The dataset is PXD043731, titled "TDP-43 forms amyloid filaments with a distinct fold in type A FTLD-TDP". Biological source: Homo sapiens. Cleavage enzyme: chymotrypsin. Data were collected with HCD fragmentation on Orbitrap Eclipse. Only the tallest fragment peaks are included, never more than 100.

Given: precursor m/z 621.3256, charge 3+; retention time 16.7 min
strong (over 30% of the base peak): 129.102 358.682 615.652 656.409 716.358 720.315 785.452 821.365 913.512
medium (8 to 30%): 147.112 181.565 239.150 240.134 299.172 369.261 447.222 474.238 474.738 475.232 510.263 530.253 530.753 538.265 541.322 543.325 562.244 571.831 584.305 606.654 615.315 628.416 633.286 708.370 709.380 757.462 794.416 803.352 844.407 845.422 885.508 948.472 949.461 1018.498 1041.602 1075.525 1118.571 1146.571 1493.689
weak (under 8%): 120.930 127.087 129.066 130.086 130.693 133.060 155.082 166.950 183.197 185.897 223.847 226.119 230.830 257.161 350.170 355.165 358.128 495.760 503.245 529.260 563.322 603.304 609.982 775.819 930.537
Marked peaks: y1 +K at 147.112, y4 +GNE at 447.222, y5 +D at 562.244, y6 +A at 633.286, y7 +S at 720.315, y8 +T at 821.365, y9 +K at 949.461, y9++ at 475.232, y14 at 1493.689, b3 +RVI at 369.261, b5 +SS at 543.325, b6 +I at 656.409, b7 +E at 785.452, b8 +Q at 913.512, b9 +K at 1041.602, b10++ +T at 571.831, b13++ +SAD at 708.370, y1-H2O at 129.102, y1-NH3 at 130.086, y8-H2O at 803.352, y10-H2O++ at 530.253, y10-NH3++ at 530.753, b2-NH3 at 239.150, b10-NH3++ at 563.322, a6 at 628.416, a7 at 757.462, prec-H2O+++ at 615.315, prec-NH3+++ at 615.652, int(QK) at 257.161
Matches:
1. RVISSIEQKTSADGNEK | 99%
Modified residues: none; Chemical formula: C76H132N24O30; Monoisotopic mass: 1860.9541 Da; Error: +0.5 ppm; Cleavages seen: 11 of 16; Neutral mass: 1860.955 Da